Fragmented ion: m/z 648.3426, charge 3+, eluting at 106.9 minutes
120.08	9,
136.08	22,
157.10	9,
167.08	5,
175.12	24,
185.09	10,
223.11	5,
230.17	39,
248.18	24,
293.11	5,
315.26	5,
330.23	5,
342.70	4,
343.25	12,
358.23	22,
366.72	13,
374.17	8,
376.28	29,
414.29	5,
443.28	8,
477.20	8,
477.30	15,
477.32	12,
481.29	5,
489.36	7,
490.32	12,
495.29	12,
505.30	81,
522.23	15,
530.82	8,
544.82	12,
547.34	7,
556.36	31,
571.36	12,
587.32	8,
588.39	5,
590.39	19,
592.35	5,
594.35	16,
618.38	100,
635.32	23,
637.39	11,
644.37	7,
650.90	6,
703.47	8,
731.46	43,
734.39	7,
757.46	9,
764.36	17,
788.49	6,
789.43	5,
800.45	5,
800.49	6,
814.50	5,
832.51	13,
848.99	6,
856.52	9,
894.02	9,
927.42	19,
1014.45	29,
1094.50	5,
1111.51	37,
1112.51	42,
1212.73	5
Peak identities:
175.12	y1
522.23	y4
635.32	y5
764.36	y6
927.42	y7
1014.45	y8
1111.51	y9
358.23	b2
505.30	b3
618.38	b4
731.46	b5
832.51	b6
374.17	y6-17^2+
814.50	b6-18
330.23	a2
477.30	a3
590.39	a4
703.47	a5
157.10	internal PS-28
167.08	internal PS-18
185.09	internal PS
293.11	internal YE
477.20	internal PSYE
120.08	immonium F
136.08	immonium Y
230.17	cleaved tag
1112.51	y9 iso1
Matches:
1) [+229.1629]-GAFLLTPSYELSMER [very strong, 99%]
Monoisotopic mass: 1942.0073 Da
Precursor mass error: -0.7 ppm
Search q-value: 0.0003
Protein's organism: Drosophila melanogaster
Observed mass: 1942.006 Da
Order taken from the database: G1-A2, S12-E14

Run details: Sample source (organism): Drosophila melanogaster. Sample details: run type: fraction series; strain: w1118; material: thorax (skeletal muscle), male; mixed conditions: age 1 week and 8 weeks; fraction: 6. Protein digestion was performed with trypsin. Instrument = Orbitrap Fusion; fragmentation = HCD.